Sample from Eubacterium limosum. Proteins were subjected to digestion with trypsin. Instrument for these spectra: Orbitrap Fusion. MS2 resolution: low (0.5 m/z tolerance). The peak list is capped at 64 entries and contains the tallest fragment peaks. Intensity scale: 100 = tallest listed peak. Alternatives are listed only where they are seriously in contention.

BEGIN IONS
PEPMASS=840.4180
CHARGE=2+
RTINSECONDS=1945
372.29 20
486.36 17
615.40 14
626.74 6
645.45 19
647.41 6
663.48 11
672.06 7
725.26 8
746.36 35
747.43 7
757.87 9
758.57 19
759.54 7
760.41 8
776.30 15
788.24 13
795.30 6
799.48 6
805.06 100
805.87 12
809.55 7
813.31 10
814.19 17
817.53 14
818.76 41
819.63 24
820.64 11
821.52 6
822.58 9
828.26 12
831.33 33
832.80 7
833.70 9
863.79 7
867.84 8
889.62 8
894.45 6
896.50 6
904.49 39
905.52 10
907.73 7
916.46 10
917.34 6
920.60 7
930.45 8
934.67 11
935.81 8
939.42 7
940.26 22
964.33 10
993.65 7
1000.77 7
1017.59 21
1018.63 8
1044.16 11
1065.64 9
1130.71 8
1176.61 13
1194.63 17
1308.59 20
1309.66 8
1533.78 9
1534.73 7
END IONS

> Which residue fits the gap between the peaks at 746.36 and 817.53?
The interval measures 71.17 and matches alanine (A), residue mass 71.04.

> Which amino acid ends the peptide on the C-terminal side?
Residue: lysine (K).

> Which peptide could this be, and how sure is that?
FTEATLLSAMENPQK, very high

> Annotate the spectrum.
372.29 y3, 486.36 y4, 615.40 y5, 645.45 b6-18, 663.48 b6, 746.36 y6, 747.43 y6 13C, 799.48 y7-18, 817.53 y7, 831.33 precursor-18^2, 904.49 y8, 905.52 y8 13C, 916.46 b9-18, 917.34 b9-18 13C, 934.67 b9, 935.81 b9 13C, 1017.59 y9, 1018.63 y9 13C, 1065.64 b10, 1130.71 y10, 1176.61 b11-18, 1194.63 b11, 1308.59 b12, 1309.66 b12 13C, 1533.78 b14, 1534.73 b14 13C

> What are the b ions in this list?
b6, b9, b10, b11, b12 and b14.

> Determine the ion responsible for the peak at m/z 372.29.
m/z: 372.29 | Ion: y3 | Description: the last 3 residues (PQK), charge 1+

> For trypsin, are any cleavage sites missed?
No.